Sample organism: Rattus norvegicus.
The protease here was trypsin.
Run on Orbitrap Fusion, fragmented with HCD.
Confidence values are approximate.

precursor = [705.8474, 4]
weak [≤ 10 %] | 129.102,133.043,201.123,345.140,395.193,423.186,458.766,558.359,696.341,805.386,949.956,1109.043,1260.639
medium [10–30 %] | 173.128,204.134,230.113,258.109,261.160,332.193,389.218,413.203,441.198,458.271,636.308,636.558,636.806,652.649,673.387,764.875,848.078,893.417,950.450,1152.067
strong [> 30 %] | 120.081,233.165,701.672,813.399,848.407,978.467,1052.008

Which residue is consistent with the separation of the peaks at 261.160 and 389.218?
The gap comes to 128.058. The residue that fits is glutamine (Q), residue mass 128.059.

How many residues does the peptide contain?
The peptide has 24 residues.

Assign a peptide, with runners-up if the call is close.
  FIQESIFGLC[Carbamidomethyl]PHMTEDNKDLIQGK (prob. 99%)

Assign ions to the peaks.
204.13 y2, 332.19 y3, 558.36 y5, 673.39 y6, 458.27 y8 2+, 1260.64 y11, 696.34 y12 2+, 764.88 y13 2+, 813.40 y14 2+, 893.42 y15 2+, 949.96 y16 2+, 978.47 y17 2+, 652.65 y17 3+, 1052.01 y18 2+, 701.67 y18 3+, 1152.07 y20 2+, 261.16 b2, 389.22 b3, 129.10 y1-H2O, 233.17 a2, 173.13 SI-CO internal, 201.12 SI internal, 230.11 QE-CO internal, 258.11 QE internal, 345.14 QES internal, 120.08 imm. F, 133.04 imm. C(cam), 950.45 y16 2+ isotope

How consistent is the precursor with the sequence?
The expected m/z is 705.8478, making the error -0.6 ppm.

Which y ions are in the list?
y2, y3, y5, y6, y8, y11, y12, y13, y14, y15, y16, y17, y18 and y20.

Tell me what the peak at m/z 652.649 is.
m/z 652.649, ion y17 3+, the last 17 residues (GLCPHMTEDNKDLIQGK), charge 3+.

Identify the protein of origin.
Protein disulfide-isomerase A3 (Pdia3, P11598), residues 235 to 258.